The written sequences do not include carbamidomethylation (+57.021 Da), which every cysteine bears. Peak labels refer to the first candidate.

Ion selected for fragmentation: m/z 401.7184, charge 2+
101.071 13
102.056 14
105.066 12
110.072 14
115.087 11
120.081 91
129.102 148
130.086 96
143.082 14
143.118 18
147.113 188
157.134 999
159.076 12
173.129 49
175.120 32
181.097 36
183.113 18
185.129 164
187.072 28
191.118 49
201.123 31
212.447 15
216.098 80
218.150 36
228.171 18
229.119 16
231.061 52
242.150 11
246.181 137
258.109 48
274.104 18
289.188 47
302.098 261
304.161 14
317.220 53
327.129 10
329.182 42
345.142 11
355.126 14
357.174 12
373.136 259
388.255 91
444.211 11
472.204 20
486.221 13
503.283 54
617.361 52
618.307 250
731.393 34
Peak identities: 147.113: y1 | 246.181: y2 | 317.220: y3 | 388.255: y4 | 503.283: y5 | 618.307: y6 | 731.393: y7 | 185.129: b2 | 486.221: b5 | 129.102: y1-H2O | 130.086: y1-NH3 | 228.171: y2-H2O | 157.134: a2 | 115.087: internal AA-CO | 143.082: internal AA | 159.076: internal DA-CO | 187.072: internal DA | 201.123: internal LD-CO | 229.119: internal LD | 231.061: internal DD | 242.150: internal AAV | 258.109: internal DAA | 302.098: internal DDA | 373.136: internal DDAA
Suggested sequence: ALDDAAVK, confident
Modified residues: none
Monoisotopic mass: 801.4232 Da
Error: -1.2 ppm
Explained intensity: 80%
Bonds covered: 7 of 7
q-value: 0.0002
Organism: Cupriavidus necator
Residues whose order the peaks leave open: none

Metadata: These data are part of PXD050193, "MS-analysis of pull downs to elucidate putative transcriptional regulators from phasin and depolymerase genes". The specimen is from Cupriavidus necator H16. Sample details: strain: Re2058/pCB113 (derived from H16); material: promoter pull-down eluate from crude protein extract; medium: mineral salts medium with canola oil and urea; treatment: promoter DNA pull-down. Digested with trypsin. MS used: Q Exactive HF. The software merged each recognised isotope cluster into one peak at charge 1.